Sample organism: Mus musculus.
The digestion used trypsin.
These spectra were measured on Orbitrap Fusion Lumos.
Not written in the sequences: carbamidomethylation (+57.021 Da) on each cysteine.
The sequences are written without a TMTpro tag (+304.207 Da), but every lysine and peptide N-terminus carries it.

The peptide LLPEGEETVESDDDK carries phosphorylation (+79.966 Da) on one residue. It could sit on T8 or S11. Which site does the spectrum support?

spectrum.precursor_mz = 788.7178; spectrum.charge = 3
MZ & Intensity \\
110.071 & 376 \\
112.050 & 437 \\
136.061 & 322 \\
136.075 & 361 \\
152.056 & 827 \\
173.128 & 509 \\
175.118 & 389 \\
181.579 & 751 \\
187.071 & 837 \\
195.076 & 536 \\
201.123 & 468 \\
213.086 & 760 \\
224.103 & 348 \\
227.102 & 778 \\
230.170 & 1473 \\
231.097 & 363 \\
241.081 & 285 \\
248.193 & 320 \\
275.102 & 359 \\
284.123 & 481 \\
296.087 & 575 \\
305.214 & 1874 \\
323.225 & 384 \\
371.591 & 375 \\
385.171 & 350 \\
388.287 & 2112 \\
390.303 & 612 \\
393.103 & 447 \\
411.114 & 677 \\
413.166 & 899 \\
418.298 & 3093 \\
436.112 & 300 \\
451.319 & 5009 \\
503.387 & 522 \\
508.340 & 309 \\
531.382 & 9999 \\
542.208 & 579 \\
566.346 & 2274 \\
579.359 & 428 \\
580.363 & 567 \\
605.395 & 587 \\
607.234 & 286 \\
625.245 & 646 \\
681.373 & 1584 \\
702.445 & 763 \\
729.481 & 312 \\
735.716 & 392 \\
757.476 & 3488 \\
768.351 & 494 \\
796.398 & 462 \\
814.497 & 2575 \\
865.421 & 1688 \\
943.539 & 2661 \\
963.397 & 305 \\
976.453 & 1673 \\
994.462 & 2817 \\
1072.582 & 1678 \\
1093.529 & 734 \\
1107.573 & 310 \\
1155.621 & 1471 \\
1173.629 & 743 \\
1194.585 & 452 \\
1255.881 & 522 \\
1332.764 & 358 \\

Fits S11, not T8: y5 at 963.397 and b8 at 1173.629. The location is S11: LLPEGEETVES[Phospho]DDDK.

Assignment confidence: almost certain, 99%
Annotation:
int TV-CO	173.128
int EG	187.071
int TV	201.123
int ET-H2O	213.086
int PE	227.102
int ET	231.097
int PEG	284.123
whole tag	305.214
a1	390.303
int PEGE	413.166
b1	418.298
y1	451.319
a2	503.387
b2	531.382
int PEGEE	542.208
y2	566.346
y3	681.373
a4	729.481
b4	757.476
y4	796.398
b5	814.497
y5-H3PO4	865.421
b6	943.539
y5	963.397
y6-H3PO4	994.462
b7	1072.582
y7-H3PO4	1093.529
b8-H2O	1155.621
b8	1173.629
y8-H3PO4	1194.585